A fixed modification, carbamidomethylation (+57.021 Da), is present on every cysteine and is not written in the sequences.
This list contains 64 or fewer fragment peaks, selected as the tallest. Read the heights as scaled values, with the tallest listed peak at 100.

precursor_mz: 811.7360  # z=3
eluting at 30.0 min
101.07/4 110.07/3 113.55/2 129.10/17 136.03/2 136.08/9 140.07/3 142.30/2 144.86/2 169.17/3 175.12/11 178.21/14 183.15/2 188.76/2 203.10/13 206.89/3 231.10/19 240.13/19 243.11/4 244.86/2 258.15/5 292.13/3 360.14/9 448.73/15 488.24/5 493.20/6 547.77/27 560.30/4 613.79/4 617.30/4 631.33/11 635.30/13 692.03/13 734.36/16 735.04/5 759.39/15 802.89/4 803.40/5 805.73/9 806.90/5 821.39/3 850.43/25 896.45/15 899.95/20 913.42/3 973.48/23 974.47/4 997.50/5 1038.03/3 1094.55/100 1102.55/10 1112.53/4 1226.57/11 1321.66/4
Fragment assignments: 101.07 -> imm. Q | 110.07 -> imm. H | 136.08 -> imm. Y | 175.12 -> y1 | 203.10 -> a2 | 231.10 -> b2 | 240.13 -> EK-18 internal | 243.11 -> QN internal | 258.15 -> EK internal | 292.13 -> YQ internal | 360.14 -> b3 | 448.73 -> y7^2 | 488.24 -> b4 | 493.20 -> SYQN internal | 547.77 -> y9^2 | 560.30 -> y4 | 613.79 -> b10^2 | 617.30 -> b5-18 | 631.33 -> y5 | 635.30 -> b5 | 692.03 -> y17^3 | 734.36 -> b6 | 735.04 -> y18^3 | 759.39 -> y6 | 803.40 -> b7-18 | 805.73 -> p-18^3 | 806.90 -> y13^2 | 850.43 -> y14^2 | 896.45 -> y7 | 899.95 -> y15^2 | 973.48 -> y16^2 | 997.50 -> y8 | 1094.55 -> y9 | 1112.53 -> b9 | 1226.57 -> b10 | 1321.66 -> y11
Possible sequences:
1. TEEKFVSYQNIPTHQAQAWR, almost certain, 99%
Modifications: none
Formula: C109H161N31O33
Monoisotopic mass: 2432.1873 Da
Bonds covered: 15 of 19
Observed mass: 2432.186 Da
Specificity: one end was not made by the enzyme
Stretches of unproven order: T1-E2, Y8-Q9, Q17-W19

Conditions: Spectra were acquired by HCD fragmentation; the instrument was Orbitrap Fusion ETD. The peptides are synthetic standards.